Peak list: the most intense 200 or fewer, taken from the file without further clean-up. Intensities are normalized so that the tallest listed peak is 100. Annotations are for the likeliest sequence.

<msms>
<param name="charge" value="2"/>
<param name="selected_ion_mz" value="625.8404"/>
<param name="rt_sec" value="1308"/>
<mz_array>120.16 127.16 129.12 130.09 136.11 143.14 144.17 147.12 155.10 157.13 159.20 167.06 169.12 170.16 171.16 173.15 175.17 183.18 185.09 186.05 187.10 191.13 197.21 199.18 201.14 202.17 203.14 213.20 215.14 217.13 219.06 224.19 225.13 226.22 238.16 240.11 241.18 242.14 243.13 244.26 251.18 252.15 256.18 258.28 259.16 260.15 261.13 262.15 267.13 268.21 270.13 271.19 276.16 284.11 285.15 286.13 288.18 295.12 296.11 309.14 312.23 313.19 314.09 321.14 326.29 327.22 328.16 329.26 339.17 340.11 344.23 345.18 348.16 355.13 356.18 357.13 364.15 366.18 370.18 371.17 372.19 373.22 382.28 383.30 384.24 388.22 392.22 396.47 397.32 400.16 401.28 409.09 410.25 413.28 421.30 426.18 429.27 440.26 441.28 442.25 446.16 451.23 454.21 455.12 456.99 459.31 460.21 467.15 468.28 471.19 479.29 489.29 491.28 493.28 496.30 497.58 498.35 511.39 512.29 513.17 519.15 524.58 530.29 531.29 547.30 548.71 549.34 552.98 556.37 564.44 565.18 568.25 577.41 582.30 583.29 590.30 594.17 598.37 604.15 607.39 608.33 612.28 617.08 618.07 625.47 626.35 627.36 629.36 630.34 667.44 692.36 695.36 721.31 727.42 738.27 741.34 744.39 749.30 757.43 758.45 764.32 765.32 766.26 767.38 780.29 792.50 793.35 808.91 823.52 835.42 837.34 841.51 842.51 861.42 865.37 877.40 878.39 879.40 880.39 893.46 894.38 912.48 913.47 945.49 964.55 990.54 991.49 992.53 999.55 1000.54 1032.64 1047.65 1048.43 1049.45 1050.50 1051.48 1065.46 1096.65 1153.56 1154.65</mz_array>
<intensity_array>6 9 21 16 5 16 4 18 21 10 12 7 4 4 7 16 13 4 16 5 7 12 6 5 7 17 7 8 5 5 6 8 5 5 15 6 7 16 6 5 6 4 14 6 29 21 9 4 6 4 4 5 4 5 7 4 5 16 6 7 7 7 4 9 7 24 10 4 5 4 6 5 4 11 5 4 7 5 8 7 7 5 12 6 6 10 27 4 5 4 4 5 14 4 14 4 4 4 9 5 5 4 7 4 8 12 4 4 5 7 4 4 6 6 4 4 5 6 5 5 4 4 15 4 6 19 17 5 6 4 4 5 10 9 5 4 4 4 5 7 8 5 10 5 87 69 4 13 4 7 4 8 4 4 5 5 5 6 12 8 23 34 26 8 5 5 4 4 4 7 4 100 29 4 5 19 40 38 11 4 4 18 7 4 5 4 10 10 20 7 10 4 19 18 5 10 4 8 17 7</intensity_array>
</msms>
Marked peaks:
m/z 127.16: a2
m/z 129.12: y1-18
m/z 147.12: y1
m/z 155.10: b2
m/z 224.19: a3
m/z 242.14: y2-18
m/z 321.14: b4-18
m/z 339.17: b4
m/z 370.18: y3-18
m/z 382.28: a5
m/z 388.22: y3
m/z 392.22: b5-18
m/z 410.25: b5
m/z 421.30: y8(2+)
m/z 441.28: y4-18
m/z 459.31: y4
m/z 460.21: y4 isotope
m/z 489.29: b6-18
m/z 530.29: y5
m/z 531.29: y5 isotope
m/z 577.41: y12(2+)
m/z 617.08: prec-18(2+)
m/z 629.36: y6
m/z 630.34: y6 isotope
m/z 721.31: b8
m/z 727.42: y7-17
m/z 744.39: y7
m/z 823.52: y8-18
m/z 841.51: y8
m/z 842.51: y8 isotope
m/z 912.48: y9
m/z 913.47: y9 isotope
m/z 991.49: b11
m/z 999.55: y10
m/z 1000.54: y10 isotope
m/z 1096.65: y11
m/z 1153.56: y12
m/z 1154.65: y12 isotope
Candidates:
* PGPSAPDVAAQLK - 0.99
Modifications: none
Formula: C55H91N15O18
Calculated monoisotopic mass: 1249.6667 Da
Precursor error: -0.3 ppm
Share of listed intensity explained: 27%
Backbone bonds with an ion: 12 of 12
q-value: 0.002
Organism: Mus musculus
Observed mass: 1249.666 Da
Order taken from the database: none

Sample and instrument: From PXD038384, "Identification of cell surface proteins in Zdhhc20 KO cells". Species: Mus musculus. The sample: material: pancreatic cancer cells; genotype: wild type (parental); extract: cell surface biotinylation enrichment. For digestion, trypsin was used. For these measurements the instrument was Orbitrap Fusion Lumos and fragmentation was done by HCD. Fragments were measured at unit resolution, so match them within 0.5 m/z.